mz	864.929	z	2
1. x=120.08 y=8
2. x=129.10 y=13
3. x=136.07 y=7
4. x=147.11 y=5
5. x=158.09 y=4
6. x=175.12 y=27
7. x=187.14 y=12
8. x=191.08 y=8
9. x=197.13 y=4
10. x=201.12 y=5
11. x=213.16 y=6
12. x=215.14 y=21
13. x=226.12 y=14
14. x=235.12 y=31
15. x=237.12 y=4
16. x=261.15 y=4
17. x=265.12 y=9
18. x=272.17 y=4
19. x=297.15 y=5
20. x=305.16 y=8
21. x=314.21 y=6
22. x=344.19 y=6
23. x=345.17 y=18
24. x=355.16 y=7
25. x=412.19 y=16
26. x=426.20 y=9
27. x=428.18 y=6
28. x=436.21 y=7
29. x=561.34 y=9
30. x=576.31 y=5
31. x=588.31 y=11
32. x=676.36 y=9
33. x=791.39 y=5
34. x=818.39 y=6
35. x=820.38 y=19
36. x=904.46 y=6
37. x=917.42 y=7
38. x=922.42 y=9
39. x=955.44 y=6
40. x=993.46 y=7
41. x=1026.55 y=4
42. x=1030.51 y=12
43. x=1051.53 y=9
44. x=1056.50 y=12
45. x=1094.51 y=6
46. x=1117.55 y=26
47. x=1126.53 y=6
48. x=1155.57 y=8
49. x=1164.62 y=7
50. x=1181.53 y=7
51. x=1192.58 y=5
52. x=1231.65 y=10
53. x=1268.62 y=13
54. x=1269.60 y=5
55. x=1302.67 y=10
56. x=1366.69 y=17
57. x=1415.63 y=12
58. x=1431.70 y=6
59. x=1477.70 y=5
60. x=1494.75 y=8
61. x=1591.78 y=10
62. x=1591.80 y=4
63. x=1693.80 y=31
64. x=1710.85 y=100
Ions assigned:
y1 175.12
y5 561.34
y6 676.36
y7 791.39
y8 904.46
y9 1051.53
y10 1164.62
y12 1366.69
y13 1494.75
y14 1591.80
b2 235.12
y1-NH3 158.09
y3-NH3 344.19
y13-NH3 1477.70
b3-H2O 345.17
internal-PQSD 428.18
imm(F) 120.08
Peptide call: HPQSDIFLDDVTVSR, probability 99%
Modifications: none; Molecular formula: C75H117N21O26; Theoretical neutral mass: 1727.8479 Da; Cleavages seen: 10 of 14; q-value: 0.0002

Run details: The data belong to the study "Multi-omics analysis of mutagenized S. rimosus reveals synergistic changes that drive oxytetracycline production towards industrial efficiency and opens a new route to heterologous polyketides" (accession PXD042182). Taxonomy: Streptomyces rimosus subsp. rimosus. Experimental condition: material: cells. Proteins were subjected to digestion with trypsin. Recorded on Q Exactive HF. Multiply charged fragments may be listed at their singly charged m/z, since the data were charge-deconvoluted.